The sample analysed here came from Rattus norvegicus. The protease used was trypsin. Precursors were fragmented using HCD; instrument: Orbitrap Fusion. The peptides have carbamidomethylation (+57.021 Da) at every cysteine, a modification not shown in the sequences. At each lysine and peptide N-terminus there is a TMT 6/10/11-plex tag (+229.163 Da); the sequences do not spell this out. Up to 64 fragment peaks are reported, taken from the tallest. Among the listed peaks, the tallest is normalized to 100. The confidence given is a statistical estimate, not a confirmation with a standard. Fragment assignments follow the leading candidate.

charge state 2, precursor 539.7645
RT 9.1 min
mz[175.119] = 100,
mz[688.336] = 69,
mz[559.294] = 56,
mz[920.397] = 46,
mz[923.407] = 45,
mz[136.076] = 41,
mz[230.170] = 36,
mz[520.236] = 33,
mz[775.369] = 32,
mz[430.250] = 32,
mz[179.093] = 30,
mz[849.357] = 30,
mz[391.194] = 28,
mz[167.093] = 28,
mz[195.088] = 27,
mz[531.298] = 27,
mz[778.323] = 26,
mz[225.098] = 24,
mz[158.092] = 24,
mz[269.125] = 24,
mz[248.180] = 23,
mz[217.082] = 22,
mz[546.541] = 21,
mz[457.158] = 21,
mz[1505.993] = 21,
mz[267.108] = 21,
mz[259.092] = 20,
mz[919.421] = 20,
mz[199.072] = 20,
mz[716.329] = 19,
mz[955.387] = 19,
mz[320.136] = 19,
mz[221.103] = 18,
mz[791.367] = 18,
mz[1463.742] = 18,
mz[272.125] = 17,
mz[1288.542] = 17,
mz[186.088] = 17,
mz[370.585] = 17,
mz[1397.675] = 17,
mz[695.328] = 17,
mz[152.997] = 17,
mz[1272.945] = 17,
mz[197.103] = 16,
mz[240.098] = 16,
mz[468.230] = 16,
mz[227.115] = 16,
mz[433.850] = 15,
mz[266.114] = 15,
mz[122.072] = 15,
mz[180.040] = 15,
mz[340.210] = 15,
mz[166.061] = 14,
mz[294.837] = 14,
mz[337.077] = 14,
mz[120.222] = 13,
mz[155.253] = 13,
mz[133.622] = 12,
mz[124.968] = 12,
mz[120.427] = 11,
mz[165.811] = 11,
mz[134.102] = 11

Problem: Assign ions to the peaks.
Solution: 158.092 = y1-NH3, 175.119 = y1, 230.170 = tag ion, 391.194 = y3, 430.250 = b2, 520.236 = y4, 531.298 = a3, 559.294 = b3, 688.336 = b4, 775.369 = b5, 778.323 = y6

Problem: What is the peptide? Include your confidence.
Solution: AEEESER (confidence 98%)

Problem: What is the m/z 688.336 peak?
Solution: What appears at m/z 688.336 is b4, namely the first 4 residues (AEEE), charge 1+.